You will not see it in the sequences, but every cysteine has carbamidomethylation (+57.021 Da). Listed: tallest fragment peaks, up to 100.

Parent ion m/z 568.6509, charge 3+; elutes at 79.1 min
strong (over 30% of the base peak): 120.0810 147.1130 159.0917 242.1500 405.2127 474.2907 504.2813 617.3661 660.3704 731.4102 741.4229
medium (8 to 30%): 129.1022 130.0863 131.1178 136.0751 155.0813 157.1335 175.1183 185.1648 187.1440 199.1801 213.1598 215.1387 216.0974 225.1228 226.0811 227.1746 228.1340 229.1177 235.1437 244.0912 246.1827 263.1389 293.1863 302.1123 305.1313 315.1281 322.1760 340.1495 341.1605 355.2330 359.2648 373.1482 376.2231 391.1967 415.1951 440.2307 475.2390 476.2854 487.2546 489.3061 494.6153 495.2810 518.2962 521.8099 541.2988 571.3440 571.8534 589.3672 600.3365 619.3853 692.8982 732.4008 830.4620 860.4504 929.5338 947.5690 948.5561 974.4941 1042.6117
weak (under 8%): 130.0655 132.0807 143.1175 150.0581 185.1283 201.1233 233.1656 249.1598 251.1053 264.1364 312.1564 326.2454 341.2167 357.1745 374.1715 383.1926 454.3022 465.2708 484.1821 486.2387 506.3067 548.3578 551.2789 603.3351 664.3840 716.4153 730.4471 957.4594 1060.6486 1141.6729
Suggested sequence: LQYVLLNEAWDLVK (high, 99%)
Chemical formula: C81H126N18O22
Precursor mass error: +0.9 ppm
Intensity explained: 65%
Bonds covered: 12 of 13
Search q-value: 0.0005
Observed mass: 1702.931 Da
Fragment annotation: 129.10 y1-H2O, 130.09 y1-NH3, 136.08 imm(Y), 147.11 y1, 159.09 imm(W), 185.16 int. VL-CO, 199.18 int. LL-CO, 201.12 int. DL-CO, 213.16 int. VL, 216.10 int. NE-CO, 225.12 b2-NH3, 226.08 int. NE-H2O, 227.17 int. LL, 228.13 int. LN, 229.12 int. DL, 235.14 int. YV-CO, 242.15 b2, 244.09 int. NE, 246.18 y2, 263.14 int. YV, 302.11 int. WD, 315.13 int. NEA, 322.18 y5-NH3++, 326.25 int. VLL, 341.22 int. LLN, 357.17 int. LNE, 359.26 y3, 373.15 int. AWD, 376.22 int. YVL, 391.20 int. QYV, 405.21 b3, 415.20 int. WDL, 474.29 y4, 476.29 a4, 487.25 b4-NH3, 489.31 int. YVLL, 504.28 b4, 589.37 a5, 600.34 b5-NH3, 617.37 b5, 660.37 y5, 730.45 b6, 731.41 y6, 860.45 y7, 957.46 y8-NH3, 974.49 y8

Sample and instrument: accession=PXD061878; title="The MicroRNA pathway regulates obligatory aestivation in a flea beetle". Sample species: Psylliodes chrysocephalus. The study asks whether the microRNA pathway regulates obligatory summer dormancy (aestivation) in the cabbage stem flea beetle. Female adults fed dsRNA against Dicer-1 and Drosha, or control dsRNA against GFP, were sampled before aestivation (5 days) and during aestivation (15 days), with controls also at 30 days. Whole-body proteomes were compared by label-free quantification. The sample: material: whole body, adult females (pool of 4). Cleavage enzyme: trypsin. Run on Q Exactive, fragmented with HCD.